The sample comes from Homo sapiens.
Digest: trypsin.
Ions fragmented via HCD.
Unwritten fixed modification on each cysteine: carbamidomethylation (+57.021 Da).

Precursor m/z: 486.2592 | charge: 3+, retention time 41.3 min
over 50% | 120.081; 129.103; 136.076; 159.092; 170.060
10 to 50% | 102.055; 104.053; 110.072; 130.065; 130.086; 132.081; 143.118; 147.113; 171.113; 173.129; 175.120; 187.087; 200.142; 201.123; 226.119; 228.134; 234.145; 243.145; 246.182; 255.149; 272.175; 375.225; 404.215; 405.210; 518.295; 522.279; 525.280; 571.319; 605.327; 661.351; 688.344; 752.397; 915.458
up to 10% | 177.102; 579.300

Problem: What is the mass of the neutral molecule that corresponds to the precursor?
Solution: Using (m/z − 1.00728) × 3, the mass is 1455.756 Da.

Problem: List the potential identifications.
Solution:
1. WLNKYFSLGNSK	very strong

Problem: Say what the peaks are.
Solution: y1 at 147.11 | y2 at 234.15 | y4 at 405.21 | y5 at 518.30 | y6 at 605.33 | y7 at 752.40 | y8 at 915.46 | y9(2+) at 522.28 | y10(2+) at 579.30 | y1-H2O at 129.10 | y1-NH3 at 130.09 | b4-NH3 at 525.28 | b5-NH3 at 688.34 | a2 at 272.18 | int(LG-CO) at 143.12 | int(LG) at 171.11 | int(SL-CO) at 173.13 | int(SL) at 201.12 | int(LN) at 228.13 | int(NK) at 243.15 | imm. F at 120.08 | imm. Y at 136.08 | imm. W at 159.09

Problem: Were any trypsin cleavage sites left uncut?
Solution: The count is 1, after K4.

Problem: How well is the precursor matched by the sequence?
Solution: A theoretical m/z of 486.2576 puts the error at +3.2 ppm.

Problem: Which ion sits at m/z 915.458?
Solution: The peak at m/z 915.458 is y8: the last 8 residues (YFSLGNSK), charge 1+.

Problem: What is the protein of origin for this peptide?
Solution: SH2 domain-containing adapter protein B (SHB, Q15464), residues 4 to 15.